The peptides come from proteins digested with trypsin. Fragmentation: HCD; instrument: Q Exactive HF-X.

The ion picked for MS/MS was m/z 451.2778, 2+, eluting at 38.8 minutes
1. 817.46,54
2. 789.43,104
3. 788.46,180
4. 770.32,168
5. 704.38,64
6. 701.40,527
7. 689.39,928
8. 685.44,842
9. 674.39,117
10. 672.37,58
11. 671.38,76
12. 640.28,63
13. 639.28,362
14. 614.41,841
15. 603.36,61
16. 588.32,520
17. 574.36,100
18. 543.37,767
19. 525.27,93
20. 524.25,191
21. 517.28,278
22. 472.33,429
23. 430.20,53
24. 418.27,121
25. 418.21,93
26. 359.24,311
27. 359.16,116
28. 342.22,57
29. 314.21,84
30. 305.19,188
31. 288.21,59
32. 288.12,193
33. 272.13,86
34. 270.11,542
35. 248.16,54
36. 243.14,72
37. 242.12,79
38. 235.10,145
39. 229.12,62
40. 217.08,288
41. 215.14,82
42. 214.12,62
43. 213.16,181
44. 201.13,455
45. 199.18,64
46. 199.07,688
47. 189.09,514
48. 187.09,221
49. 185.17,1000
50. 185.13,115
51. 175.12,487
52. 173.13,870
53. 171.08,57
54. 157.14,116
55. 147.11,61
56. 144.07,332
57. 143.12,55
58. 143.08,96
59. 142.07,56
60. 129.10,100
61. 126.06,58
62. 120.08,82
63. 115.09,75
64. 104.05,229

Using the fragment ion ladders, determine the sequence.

The precursor, m/z 451.2778 with charge state 2+, has neutral mass 900.541 Da.

y series | from C-terminus | start H2O + H+ (19.018):
y1 147.11: +128.09 = K
y2 248.16: +101.05 = T
y3 305.19: +57.03 = G
y4 418.27: +113.08 = L/I
y 574.36: +156.09 = a gap that may be R, or G + V (this step gives no order)
y 689.39: +115.03 = a gap consistent with D
y 788.46: +99.07 = V
Remainder from the last y ion to MH+: 113.09 = L/I

The steps fix LV(115.03 Da)(156.09 Da)LGTK, where a mass stands for residues that they leave open. Leu and Ile weigh the same, so both are written L.

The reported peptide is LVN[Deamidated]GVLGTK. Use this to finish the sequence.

The gap of 115.03 is N[Deamidated], calculated 115.027.
The gap of 156.09 is GV, calculated 156.090.
Its calculated mass is 900.528 Da, and the precursor gives 900.541.

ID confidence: 0.99
Annotation:
y1 +K: 147.11
y2 +T: 248.16
y3 +G: 305.19
y4 +L: 418.27
y6 +GV: 574.36
y7 +N[Deamidated]: 689.39
y8 +V: 788.46
b2 +LV: 213.16
y1-H2O: 129.10
y4-NH3^2: 201.13
y7-H2O: 671.38
y7-NH3: 672.37
a2: 185.17
internal-VN[Deamidated]G: 272.13